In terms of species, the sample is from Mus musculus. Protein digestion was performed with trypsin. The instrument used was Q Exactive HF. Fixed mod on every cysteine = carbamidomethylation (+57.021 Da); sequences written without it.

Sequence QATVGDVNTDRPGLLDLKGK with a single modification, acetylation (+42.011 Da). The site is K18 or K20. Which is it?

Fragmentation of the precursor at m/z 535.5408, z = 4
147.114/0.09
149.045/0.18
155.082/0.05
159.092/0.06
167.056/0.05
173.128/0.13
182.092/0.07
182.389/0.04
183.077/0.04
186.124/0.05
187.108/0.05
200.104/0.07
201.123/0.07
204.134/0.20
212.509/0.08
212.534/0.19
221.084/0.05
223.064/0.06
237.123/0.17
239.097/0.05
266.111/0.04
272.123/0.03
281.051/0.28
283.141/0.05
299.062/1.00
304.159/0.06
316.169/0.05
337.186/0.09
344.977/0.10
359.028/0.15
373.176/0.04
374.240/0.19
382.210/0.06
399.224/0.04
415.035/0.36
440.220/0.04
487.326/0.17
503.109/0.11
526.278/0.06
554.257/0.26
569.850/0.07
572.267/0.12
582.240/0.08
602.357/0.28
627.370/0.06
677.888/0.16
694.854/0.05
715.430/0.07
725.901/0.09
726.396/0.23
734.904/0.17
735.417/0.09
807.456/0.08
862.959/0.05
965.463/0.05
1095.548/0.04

Placement on K18 fits y1 at 147.114 and y2 at 204.134; placement on K20 does not. Localized to K18: QATVGDVNTDRPGLLDLK(ac)GK.

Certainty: 99%
Fragment ions: 602.36 y5 | 554.26 b6-H2O | 726.40 y13-NH3 2+ | 204.13 y2 | 374.24 y3 | 487.33 y4 | 734.90 y13 2+ | 677.89 y12 2+ | 572.27 b6 | 725.90 y13-H2O 2+ | 147.11 y1 | 569.85 y10 2+ | 715.43 y6 | 182.09 b2-H2O | 200.10 b2 | 382.21 b4-H2O | 627.37 y11 2+ | 187.11 y2-NH3 | 283.14 b3-H2O | 186.12 y2-H2O | 183.08 b2-NH3 | 440.22 b5-NH3 | 399.22 int(DLK(ac)) | 272.12 int(VGD)